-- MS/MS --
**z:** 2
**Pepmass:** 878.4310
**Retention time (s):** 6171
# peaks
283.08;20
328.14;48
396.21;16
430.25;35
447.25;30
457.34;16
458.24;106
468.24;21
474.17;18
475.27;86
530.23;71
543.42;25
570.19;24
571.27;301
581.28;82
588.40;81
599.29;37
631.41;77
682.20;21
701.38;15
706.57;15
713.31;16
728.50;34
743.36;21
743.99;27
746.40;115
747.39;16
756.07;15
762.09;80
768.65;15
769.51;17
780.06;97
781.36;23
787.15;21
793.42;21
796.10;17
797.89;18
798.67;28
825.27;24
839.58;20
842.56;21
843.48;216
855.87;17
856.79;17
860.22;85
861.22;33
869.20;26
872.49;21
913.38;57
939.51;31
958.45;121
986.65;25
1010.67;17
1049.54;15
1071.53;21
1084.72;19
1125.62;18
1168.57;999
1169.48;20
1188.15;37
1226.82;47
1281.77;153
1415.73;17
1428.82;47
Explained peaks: y(10) 1168.57, y(7) 843.48, y(11) 1281.77, y(8) 958.45, y(6) 746.40, b(5)-NH3 458.24, b(5) 475.27, b(6) 588.40, y(5) 631.41, y(4) 530.23, b(4) 328.14, y(12) 1428.82, y(6)-H2O 728.50, a(5) 447.25, y(9) 1071.53, y(10)+i 1169.48, b(11) 1125.62, y(6)+i 747.39
Best match: [+57.0215]-AGAAFLPIDPDTPEER - low, 45%; else something else - low, 55%
Precursor neutral mass: 1754.847 Da

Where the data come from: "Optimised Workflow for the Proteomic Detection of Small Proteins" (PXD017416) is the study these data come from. The analysed material came from Bacillus subtilis subsp. subtilis str. 168. Sample details: strain: 168 trp+; material: cells; extract: trypsin digest; method: LTQ Orbitrap Elite, CID. Proteins were subjected to digestion with trypsin. How were the ions fragmented? By CID. Low-resolution MS/MS; allow 0.5 m/z on fragment masses.